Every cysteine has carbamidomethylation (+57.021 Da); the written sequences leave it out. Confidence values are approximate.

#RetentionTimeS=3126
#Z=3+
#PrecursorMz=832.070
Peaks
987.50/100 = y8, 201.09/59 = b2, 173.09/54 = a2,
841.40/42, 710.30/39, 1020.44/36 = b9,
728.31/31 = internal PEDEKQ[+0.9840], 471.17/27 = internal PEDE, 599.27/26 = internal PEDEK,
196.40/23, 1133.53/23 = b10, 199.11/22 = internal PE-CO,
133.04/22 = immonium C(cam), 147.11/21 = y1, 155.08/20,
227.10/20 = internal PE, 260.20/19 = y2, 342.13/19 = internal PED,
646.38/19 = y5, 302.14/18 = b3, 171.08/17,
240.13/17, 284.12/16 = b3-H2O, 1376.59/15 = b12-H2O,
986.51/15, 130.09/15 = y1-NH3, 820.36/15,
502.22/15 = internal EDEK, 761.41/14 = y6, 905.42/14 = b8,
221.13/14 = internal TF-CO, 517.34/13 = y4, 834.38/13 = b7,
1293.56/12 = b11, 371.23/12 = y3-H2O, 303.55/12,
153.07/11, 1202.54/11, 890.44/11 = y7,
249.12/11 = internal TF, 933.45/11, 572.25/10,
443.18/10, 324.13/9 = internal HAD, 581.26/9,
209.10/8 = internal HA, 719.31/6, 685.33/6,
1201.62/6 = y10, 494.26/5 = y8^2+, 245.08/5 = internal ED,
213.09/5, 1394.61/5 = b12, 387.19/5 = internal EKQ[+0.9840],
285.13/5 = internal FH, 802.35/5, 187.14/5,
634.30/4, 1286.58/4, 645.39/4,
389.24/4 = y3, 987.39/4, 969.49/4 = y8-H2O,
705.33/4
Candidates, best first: {"AETFTFHADICTLPEDEKQ[+0.9840]IK": "very likely, 95%"}
PTMs: deamidation on Q19
Calculated mass: 2493.1734 Da
Explained intensity: 71%
Bonds covered: 16 of 20
From protein: Albumin (ALB, P35747)
Protein positions: 527-547

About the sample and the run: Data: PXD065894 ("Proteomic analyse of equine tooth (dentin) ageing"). This sample is of Equus caballus origin. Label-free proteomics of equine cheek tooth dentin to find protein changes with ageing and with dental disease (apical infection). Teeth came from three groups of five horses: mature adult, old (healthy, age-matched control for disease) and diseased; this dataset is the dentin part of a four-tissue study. The sample: material: dentin. Enzymatic digestion was performed using trypsin. Recorded on Q Exactive HF.